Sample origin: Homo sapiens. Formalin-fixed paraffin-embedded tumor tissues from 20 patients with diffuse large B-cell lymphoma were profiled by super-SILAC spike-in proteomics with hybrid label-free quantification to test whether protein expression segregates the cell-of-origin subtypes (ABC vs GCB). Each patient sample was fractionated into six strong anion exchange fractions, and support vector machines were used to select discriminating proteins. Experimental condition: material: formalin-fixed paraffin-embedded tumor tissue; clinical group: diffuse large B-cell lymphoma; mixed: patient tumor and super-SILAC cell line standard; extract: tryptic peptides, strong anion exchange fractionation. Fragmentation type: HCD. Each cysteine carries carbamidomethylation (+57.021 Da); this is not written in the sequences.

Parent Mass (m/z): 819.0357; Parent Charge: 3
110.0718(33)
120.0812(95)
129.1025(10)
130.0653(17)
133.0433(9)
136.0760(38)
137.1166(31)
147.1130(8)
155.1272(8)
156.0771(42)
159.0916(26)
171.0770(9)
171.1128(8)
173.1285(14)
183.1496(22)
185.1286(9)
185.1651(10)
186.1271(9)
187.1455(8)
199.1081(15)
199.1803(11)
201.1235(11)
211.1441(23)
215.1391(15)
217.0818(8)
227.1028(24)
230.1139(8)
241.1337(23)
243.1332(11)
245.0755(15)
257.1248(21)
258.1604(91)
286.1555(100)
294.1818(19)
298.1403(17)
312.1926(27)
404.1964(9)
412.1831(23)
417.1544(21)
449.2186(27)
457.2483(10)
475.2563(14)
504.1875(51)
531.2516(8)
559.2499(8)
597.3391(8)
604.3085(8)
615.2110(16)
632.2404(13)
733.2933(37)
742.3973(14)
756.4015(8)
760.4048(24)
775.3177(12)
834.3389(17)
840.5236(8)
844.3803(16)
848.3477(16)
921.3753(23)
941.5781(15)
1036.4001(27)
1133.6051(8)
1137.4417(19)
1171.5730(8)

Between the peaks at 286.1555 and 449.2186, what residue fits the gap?
A difference of 163.0631 is observed; it matches tyrosine (Y), residue mass 163.0633.

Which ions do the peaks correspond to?
* 110.07 = imm(H)
* 120.08 = imm(F)
* 133.04 = imm(C(cam))
* 136.08 = imm(Y)
* 156.08 = y1
* 159.09 = imm(W)
* 171.11 = internal-TP-CO
* 183.15 = internal-PL-CO
* 187.15 = internal-LT-CO
* 199.11 = internal-TP
* 211.14 = internal-PL
* 215.14 = internal-LT
* 217.08 = internal-TD
* 227.10 = internal-PE
* 230.11 = internal-TQ
* 257.12 = y2
* 258.16 = a2
* 286.16 = b2
* 294.18 = internal-PLT-H2O
* 298.14 = internal-PEA
* 312.19 = internal-PLT
* 412.18 = internal-PEAN
* 417.15 = y3
* 449.22 = b3
* 475.26 = internal-YPLT
* 504.19 = y4
* 559.25 = internal-PEANF
* 615.21 = y5-NH3
* 632.24 = y5
* 733.29 = y6
* 742.40 = b6-H2O
* 760.40 = b6
* 834.34 = y7
* 848.35 = y15²⁺
* 921.38 = y8
* 1036.40 = y9
* 1137.44 = y10
* 1171.57 = b10

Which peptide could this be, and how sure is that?
WVYPLTPEANFTDSTTQSCTH
Confidence in the match: 99%

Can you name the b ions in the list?
b2, b3, b6 and b10.

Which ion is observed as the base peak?
m/z 286.1555 is assigned as b2, that is, the first 2 residues (WV), charge 1+.